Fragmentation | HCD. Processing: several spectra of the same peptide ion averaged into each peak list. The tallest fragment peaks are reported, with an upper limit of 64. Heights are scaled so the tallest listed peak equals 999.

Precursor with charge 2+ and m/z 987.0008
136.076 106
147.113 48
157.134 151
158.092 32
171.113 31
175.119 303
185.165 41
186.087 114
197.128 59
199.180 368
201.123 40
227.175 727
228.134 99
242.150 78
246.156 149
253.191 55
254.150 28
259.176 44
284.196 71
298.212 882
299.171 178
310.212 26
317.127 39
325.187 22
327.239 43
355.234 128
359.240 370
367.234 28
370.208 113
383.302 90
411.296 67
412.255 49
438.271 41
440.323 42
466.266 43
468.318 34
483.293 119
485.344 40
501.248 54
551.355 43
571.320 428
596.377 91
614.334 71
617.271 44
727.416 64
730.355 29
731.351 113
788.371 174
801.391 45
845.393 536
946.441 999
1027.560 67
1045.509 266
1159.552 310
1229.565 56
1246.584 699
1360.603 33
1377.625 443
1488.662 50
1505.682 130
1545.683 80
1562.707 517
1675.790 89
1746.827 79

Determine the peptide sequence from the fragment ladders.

Precursor (2+) at m/z 987.0008: neutral mass 1971.987 Da.

y series, C-terminal residue first, counted from water plus a proton (19.018):
y1 175.119: +156.101 = R
y2 246.156: +71.037 = A
y3 359.240: +113.084 = L/I
y5 571.320: +212.080 = a gap that could be D + P
y? 731.351: +160.031 = a gap that could be C + G
y? 788.371: +57.020 = G
y? 845.393: +57.022 = G
y? 946.441: +101.048 = T
y? 1045.509: +99.068 = V
y? 1159.552: +114.043 = N
y? 1246.584: +87.032 = S
y? 1377.625: +131.041 = M
y? 1505.682: +128.057 = Q
y? 1562.707: +57.025 = G
y? 1675.790: +113.083 = L/I
y? 1746.827: +71.037 = A
The gap from the last y ion to the whole peptide (MH+) is 226.17, which corresponds to perhaps L/I + L/I

b ladder from the N-terminus, baseline proton = 1.007:
b2 227.175: +226.168 = perhaps L/I + L/I
b3 298.212: +71.037 = A
b4 411.296: +113.084 = L/I
b5 468.318: +57.022 = G
b6 596.377: +128.059 = Q
b7 727.416: +131.039 = M
b? 1027.560: +300.144 = an open gap

Sequence with mass gaps: <226.168>ALGQMSNVTGG<160.031><212.080>LAR. L = Leu or Ile.

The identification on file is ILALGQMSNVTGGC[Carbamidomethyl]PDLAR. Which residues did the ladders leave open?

226.168 Da is IL, whose residues add up to 226.168.
160.031 Da is C[Carbamidomethyl], whose residues add up to 160.031.
212.080 Da is PD, whose residues add up to 212.080.
Calculated mass 1971.987 Da; observed 1971.987 Da.

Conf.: 0.99
Peak identities:
* 175.119 = y1
* 246.156 = y2
* 359.240 = y3
* 571.320 = y5
* 731.351 = y6
* 788.371 = y7
* 845.393 = y8
* 946.441 = y9
* 1045.509 = y10
* 1159.552 = y11
* 1246.584 = y12
* 1377.625 = y13
* 1505.682 = y14
* 1562.707 = y15
* 1675.790 = y16
* 1746.827 = y17
* 227.175 = b2
* 298.212 = b3
* 411.296 = b4
* 468.318 = b5
* 596.377 = b6
* 727.416 = b7
* 1027.560 = b10
* 158.092 = y1-17
* 1229.565 = y12-17
* 1360.603 = y13-17
* 1488.662 = y14-17
* 1545.683 = y15-17
* 199.180 = a2
* 383.302 = a4
* 440.323 = a5
* 171.113 = internal-LG
* 186.087 = internal-GQ
* 201.123 = internal-VT
* 242.150 = internal-ALG
* 299.171 = internal-LGQ
* 317.127 = internal-GQM
* 355.234 = internal-LALG
* 370.208 = internal-ALGQ